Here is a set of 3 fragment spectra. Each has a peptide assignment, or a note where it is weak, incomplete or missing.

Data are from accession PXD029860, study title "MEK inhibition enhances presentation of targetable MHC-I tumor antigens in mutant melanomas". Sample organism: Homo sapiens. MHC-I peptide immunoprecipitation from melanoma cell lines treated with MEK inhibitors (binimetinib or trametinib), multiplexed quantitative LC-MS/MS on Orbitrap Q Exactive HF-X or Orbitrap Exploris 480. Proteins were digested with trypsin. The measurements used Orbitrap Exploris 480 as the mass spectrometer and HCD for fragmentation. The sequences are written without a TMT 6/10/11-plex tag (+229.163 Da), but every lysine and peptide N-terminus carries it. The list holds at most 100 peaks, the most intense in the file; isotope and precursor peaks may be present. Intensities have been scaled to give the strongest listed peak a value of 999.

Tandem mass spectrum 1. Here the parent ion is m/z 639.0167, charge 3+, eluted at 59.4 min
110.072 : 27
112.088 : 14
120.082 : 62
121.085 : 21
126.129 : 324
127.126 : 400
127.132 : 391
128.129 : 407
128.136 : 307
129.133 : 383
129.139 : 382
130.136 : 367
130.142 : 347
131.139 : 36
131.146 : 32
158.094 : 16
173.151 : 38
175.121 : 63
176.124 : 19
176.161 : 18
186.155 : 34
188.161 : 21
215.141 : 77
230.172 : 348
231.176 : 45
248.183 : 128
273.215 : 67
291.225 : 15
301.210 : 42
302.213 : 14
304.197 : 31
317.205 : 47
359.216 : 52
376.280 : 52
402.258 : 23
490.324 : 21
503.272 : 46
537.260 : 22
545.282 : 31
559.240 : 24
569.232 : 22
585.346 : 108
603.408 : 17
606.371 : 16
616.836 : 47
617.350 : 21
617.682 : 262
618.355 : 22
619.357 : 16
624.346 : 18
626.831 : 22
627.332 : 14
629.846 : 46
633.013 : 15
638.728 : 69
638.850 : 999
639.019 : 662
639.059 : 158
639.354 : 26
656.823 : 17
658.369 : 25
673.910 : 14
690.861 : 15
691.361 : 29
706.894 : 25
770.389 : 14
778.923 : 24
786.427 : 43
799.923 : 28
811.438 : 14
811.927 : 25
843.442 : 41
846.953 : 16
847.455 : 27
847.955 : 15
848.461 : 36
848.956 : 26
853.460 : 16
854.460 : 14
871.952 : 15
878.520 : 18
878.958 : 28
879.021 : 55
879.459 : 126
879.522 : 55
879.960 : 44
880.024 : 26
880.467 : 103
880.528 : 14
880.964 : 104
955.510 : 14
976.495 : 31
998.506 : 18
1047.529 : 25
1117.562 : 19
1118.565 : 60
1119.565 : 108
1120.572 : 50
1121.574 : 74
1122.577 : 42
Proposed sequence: none found
Measured neutral mass: 1914.028 Da

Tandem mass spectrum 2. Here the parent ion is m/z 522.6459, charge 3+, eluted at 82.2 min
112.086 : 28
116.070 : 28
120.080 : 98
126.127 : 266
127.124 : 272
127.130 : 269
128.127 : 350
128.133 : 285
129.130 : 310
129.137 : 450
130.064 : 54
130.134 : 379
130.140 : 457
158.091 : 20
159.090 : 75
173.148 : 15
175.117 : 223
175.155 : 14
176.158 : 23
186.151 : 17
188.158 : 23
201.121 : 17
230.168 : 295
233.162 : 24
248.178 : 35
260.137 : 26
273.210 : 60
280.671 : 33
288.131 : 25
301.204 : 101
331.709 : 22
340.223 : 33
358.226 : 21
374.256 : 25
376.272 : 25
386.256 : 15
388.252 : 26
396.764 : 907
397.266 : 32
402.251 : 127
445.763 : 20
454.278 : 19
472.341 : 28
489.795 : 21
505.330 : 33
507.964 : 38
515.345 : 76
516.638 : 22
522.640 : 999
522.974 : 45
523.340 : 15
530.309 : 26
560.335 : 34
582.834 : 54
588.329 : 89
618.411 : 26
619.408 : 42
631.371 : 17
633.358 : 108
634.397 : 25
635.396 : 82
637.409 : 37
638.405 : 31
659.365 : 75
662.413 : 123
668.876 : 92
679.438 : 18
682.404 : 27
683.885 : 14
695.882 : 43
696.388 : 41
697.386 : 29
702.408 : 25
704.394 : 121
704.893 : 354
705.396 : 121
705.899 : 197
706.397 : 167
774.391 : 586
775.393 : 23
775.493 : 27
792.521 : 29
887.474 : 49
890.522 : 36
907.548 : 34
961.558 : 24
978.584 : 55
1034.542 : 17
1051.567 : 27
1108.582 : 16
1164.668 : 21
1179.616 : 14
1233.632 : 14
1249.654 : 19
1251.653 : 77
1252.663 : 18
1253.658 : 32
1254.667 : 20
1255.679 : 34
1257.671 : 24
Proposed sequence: SGSTLDGVSRK as its M+1 isotope 0.35
Measured neutral mass: 1564.916 Da (M+1 peak)
Peak identities:
130.140 → reporter
129.137 → reporter
130.134 → reporter
128.127 → reporter
129.130 → reporter
230.168 → tag ion
128.133 → reporter
127.124 → reporter
127.130 → reporter
126.127 → reporter
301.204 → y(3)-H2O++
515.345 → y(2)-NH3
619.408 → y(3)
890.522 → y(6)
112.086 → R-NH3 immonium
775.493 → y(5)
388.252 → y(5)++
376.272 → y(1)
445.763 → y(6)++

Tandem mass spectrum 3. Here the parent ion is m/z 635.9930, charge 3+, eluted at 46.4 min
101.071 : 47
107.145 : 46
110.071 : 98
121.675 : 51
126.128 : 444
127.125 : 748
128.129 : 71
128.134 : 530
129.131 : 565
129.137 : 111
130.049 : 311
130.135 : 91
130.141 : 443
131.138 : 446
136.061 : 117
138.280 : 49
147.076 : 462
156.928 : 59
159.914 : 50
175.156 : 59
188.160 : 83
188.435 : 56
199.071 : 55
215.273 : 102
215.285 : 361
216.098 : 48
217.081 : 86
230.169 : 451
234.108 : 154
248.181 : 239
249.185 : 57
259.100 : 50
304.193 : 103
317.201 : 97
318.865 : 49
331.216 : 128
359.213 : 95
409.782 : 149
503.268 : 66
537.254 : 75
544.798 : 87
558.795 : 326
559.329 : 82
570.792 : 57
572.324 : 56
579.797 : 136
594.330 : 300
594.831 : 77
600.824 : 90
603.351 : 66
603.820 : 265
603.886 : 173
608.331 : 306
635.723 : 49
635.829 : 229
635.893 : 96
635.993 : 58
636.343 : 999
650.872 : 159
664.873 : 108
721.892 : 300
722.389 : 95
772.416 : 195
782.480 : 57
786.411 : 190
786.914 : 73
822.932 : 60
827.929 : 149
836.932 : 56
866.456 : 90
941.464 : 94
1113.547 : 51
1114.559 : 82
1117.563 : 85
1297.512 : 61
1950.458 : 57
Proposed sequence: TVETRDGQVINETSQ 0.99
Taxon: Homo sapiens
Measured neutral mass: 1904.957 Da
Peak identities:
127.125 → reporter
129.131 → reporter
128.134 → reporter
147.076 → y(1)
230.169 → tag ion
131.138 → reporter
126.128 → reporter
130.141 → reporter
558.795 → b(8)++
608.331 → b(9)++
721.892 → b(11)++
786.411 → b(12)++
234.108 → y(2)
827.929 → b(13)-H2O++
331.216 → b(1)
129.137 → reporter
664.873 → b(10)++
722.389 → b(11)++ 13C
130.135 → reporter
217.081 → y(2)-NH3
559.329 → b(3)
786.914 → b(12)++ 13C
128.129 → reporter
635.993 → precursor+++
836.932 → b(13)++
216.098 → y(2)-H2O
101.071 → Q immonium